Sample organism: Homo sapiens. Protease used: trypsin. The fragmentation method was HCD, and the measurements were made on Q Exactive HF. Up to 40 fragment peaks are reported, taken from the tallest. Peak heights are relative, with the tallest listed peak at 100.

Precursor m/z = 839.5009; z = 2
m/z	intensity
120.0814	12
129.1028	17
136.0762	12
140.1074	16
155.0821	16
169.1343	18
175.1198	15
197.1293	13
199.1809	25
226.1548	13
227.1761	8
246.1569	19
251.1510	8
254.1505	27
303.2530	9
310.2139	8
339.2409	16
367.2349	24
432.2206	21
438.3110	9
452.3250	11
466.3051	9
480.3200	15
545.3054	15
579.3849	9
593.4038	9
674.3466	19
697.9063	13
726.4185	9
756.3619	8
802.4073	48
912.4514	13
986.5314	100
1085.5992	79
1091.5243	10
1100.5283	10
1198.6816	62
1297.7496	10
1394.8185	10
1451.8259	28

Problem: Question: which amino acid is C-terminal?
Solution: That is arginine (R).

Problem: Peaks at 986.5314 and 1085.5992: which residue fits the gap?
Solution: The match is valine (V): gap 99.0678, residue mass 99.0684.

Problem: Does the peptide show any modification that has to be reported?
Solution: Yes, the peptide carries propionylation on K8.

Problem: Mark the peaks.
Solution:
y1 +R	175.12
y2 +A	246.16
y4 +GE	432.22
y5 +L	545.31
y6 +E	674.35
y7 +Q	802.41
y8 +K(prop)	986.53
y9 +V	1085.60
y10 +L	1198.68
y11 +V	1297.75
y12^2 +P	697.91
y13 +G	1451.83
y13^2	726.42
b2 +LL	227.18
b5 +GPV	480.32
b6 +L	593.40
a2	199.18
a5	452.33
int(GP)	155.08
int(PV-CO)	169.13
int(PV)	197.13
int(GPV)	254.15
int(PVL)	310.21
int(LGPV)	367.23

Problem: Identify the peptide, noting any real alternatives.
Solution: LLGPVLVK(prop)QELGEAR
Probability: 90%

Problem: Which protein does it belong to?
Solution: Prefoldin subunit 6 (PFDN6, O15212), residues 59 to 73.